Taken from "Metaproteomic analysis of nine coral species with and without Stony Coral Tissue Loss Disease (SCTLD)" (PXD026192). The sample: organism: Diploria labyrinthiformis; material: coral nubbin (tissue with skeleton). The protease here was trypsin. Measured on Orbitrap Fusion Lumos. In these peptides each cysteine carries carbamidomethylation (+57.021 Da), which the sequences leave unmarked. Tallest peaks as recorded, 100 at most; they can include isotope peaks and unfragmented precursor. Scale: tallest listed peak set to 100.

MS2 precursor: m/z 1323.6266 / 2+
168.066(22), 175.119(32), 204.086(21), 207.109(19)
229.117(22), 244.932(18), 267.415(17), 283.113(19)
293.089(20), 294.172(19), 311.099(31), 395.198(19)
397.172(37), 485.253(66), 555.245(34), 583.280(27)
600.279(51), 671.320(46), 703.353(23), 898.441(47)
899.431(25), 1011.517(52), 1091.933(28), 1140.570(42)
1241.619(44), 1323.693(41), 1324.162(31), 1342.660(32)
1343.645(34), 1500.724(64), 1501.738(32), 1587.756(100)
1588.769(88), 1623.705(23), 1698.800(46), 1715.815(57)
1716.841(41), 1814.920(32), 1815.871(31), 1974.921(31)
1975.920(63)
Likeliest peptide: ELDGASVCVQSGTTTELNLADYFR
How sure: 0.99
PTMs: only the fixed ones | Chemical formula: C112H176N30O42S | Share of listed intensity explained: 68% | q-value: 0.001 | Measured neutral mass: 2645.239 Da
Fragment matches:
175.119 → y_1 +R
485.253 → y_3 +YF
600.279 → y_4 +D
671.320 → y_5 +A
898.441 → y_7 +NL
1011.517 → y_8 +L
1140.570 → y_9 +E
1241.619 → y_10 +T
1342.660 → y_11 +T
1500.724 → y_13 +GT
1587.756 → y_14 +S
1715.815 → y_15 +Q
1814.920 → y_16 +V
1974.921 → y_17 +C
1975.920 → b_19
1698.800 → y_15-NH3
899.431 → y_16-NH3(2+)
397.172 → b_4-H2O
555.245 → b_6-H2O
229.117 → LD internal
1501.738 → y_13 M+1
1588.769 → y_14 M+1